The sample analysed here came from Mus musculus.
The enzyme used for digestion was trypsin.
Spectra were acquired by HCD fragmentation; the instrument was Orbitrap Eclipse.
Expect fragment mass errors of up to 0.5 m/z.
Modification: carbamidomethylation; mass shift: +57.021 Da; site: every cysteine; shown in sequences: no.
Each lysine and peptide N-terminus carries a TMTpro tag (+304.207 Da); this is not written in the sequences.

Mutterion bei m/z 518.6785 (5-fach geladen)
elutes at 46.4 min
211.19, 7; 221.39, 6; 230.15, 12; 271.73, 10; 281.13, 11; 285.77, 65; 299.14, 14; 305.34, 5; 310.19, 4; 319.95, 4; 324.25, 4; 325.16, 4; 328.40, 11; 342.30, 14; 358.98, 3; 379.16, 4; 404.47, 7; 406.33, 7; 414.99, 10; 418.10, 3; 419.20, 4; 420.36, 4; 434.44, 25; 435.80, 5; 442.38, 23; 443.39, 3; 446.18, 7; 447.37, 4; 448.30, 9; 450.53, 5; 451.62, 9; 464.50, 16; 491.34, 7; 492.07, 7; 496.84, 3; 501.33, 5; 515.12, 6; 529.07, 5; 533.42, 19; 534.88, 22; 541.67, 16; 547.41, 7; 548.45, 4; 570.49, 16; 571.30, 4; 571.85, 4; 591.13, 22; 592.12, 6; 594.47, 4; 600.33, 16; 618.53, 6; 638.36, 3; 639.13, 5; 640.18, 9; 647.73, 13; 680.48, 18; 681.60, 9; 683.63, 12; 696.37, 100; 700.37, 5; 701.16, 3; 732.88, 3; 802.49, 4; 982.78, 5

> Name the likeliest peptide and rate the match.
{"VEFLPVHWHSALGGHATGVDR": "98%"}

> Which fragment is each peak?
446.18 -> y4 | 547.41 -> y5 | 328.40 -> y10+++ | 404.47 -> b1 | 533.42 -> b2 | 680.48 -> b3 | 600.33 -> y6-H2O | 681.60 -> b3 M+1

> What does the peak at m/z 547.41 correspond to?
Assignment for m/z 547.41: y5, i.e. the last 5 residues (TGVDR), charge 1+.

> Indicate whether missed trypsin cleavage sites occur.
Missed cleavages: none.

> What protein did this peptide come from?
SEC23-interacting protein (Sec23ip, Q6NZC7), residues 491 to 511.